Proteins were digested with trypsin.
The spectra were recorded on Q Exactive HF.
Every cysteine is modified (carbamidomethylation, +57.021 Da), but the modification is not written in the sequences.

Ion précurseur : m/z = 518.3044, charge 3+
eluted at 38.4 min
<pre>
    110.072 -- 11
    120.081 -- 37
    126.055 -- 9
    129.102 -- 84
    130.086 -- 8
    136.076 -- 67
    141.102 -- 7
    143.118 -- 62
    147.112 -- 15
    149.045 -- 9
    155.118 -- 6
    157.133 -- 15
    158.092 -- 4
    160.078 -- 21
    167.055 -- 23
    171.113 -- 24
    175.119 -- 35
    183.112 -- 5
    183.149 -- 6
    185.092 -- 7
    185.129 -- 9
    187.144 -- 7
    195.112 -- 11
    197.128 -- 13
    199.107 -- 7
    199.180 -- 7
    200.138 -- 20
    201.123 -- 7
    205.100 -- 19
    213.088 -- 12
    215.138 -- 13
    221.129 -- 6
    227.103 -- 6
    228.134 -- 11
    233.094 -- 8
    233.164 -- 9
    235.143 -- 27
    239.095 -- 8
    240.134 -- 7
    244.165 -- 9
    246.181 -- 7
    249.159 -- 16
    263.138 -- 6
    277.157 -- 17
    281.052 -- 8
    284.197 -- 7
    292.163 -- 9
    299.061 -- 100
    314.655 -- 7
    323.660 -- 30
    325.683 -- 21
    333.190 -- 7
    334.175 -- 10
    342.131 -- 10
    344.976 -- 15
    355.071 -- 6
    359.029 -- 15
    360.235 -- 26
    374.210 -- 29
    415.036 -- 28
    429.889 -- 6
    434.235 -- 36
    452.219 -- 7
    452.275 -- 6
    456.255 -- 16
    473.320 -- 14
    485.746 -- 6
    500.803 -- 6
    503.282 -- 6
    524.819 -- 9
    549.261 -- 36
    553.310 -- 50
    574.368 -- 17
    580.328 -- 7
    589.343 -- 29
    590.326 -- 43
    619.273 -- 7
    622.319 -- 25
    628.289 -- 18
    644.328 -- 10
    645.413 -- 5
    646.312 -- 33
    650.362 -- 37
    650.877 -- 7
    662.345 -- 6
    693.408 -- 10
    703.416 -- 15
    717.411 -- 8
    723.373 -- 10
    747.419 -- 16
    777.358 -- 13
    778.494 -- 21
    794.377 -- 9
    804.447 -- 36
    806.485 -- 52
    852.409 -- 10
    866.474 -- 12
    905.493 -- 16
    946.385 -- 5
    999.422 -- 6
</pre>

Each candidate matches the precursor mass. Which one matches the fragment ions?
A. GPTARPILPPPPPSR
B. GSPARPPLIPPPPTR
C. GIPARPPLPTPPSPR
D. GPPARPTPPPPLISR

Answer: A, GPTARPILPPPPPSR. Tally of matched b and y ions: 13 for A, 1 for B, 6 for C and 1 for D.

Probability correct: 0.99
Matched peaks:
158.092  y1-NH3
175.119  y1
228.134  a3
277.157  y5 2+
292.163  int. PPP
325.683  y6 2+
374.210  y7 2+
452.275  b9 2+
456.255  y4
500.803  b10 2+
553.310  y5
580.328  b6
589.343  b12-NH3 2+
650.362  y6
693.408  b7
747.419  y7
778.494  a8
806.485  b8